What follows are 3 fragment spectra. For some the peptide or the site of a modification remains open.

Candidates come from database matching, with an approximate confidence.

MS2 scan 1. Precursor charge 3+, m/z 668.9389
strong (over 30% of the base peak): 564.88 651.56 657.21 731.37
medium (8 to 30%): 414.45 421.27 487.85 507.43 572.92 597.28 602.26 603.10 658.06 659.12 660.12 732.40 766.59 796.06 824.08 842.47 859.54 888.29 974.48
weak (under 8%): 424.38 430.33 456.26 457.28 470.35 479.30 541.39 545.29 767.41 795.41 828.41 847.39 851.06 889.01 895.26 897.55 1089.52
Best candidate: [Gln->pyro-Glu]-QTEDKQDADDQENGSGER (high, 85%) or none of these (very low, 15%)
Mods: cyclisation to pyroglutamate on the N-terminus; Molecular formula: C76H117N25O39; Backbone bonds with an ion: 2 of 17; Organism: Mus musculus; Measured neutral mass: 2003.795 Da
Peaks accounted for: 564.88 b10^2, 602.26 y6-NH3, 731.37 y7-NH3, 732.40 y7-NH3 M+1, 828.41 b7, 842.47 b16-H2O^2, 974.48 y9-NH3

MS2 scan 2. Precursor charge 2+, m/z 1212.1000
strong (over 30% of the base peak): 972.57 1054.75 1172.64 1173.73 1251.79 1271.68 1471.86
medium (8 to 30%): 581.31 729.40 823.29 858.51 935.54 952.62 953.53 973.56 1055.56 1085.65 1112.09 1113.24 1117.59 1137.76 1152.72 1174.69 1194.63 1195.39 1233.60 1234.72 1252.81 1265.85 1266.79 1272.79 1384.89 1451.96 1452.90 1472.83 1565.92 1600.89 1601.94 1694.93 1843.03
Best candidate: unidentified
Measured neutral mass: 2422.185 Da

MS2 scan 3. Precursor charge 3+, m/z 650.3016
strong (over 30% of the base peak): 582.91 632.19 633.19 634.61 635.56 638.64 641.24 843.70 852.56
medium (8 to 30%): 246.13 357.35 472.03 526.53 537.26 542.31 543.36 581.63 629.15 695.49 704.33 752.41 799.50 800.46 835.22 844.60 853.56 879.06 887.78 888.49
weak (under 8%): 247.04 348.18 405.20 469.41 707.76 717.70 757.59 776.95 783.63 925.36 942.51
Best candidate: not identified
Measured neutral mass: 1947.883 Da

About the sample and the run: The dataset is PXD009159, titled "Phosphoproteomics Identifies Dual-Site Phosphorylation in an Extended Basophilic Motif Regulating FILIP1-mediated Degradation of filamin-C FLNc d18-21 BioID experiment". Taxonomy: Mus musculus. Conditions of this sample: strain: C2; material: myotubes; treatment: electrical pulse stimulation 4 h; time: differentiation day 4; extract: streptavidin pull-down of biotinylated proteins; mixed conditions: BirA* control, BirA*-FLNc d18-21 with biotin, BirA*-FLNc d18-21 without biotin. The digesting enzyme was trypsin. Spectra from LTQ Orbitrap Elite. MS2 resolution: low (0.5 m/z tolerance).